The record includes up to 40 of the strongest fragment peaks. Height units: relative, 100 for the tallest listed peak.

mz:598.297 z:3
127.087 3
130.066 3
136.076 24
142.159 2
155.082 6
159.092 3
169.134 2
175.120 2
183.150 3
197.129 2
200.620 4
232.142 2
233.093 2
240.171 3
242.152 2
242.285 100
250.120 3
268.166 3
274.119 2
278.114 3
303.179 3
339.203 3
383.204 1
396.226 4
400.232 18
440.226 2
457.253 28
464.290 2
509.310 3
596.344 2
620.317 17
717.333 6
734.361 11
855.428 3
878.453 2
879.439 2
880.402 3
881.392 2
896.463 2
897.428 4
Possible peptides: {"GPIQLSWNYNYGPAGR": "secure, 99%"}
Modifications: none
Formula: C82H117N23O23
Calculated mass: 1791.8693 Da
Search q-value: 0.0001
Neutral mass: 1791.869 Da
Fragment annotation: 127.09 (a2), 136.08 (immonium Y), 155.08 (b2), 159.09 (immonium W), 175.12 (y1), 200.62 (y4^2), 232.14 (y2), 240.17 (a3), 242.15 (int(IQ)), 250.12 (int(NY-28)), 268.17 (b3), 274.12 (int(SW)), 278.11 (int(NY)), 303.18 (y3), 339.20 (int(PIQ)), 383.20 (y4-17), 396.23 (b4), 400.23 (y4), 440.23 (y5-17), 457.25 (y5), 509.31 (b5), 596.34 (b6), 620.32 (y6), 717.33 (y7-17), 734.36 (y7), 878.45 (b8-18), 879.44 (b8-17), 880.40 (y8-17), 896.46 (b8), 897.43 (y8)

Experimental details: Apoplastic fluid or o-chlorophenol-extracted culture medium proteins (or gel pieces) reduced with TCEP, alkylated, Lys-C/trypsin digested, C18 desalted; flagellin digests extracted without trypsin. Nano-LC C18, Q Exactive DDA, HCD top10. The sample: organism: Arabidopsis thaliana; strain: Columbia; material: submerged culture medium; genotype: wild type; medium: B5 liquid medium with 1% sucrose; extract: Lys-C/trypsin digest. The proteins were cleaved with trypsin. The spectra come from Q Exactive, and fragmentation was by HCD.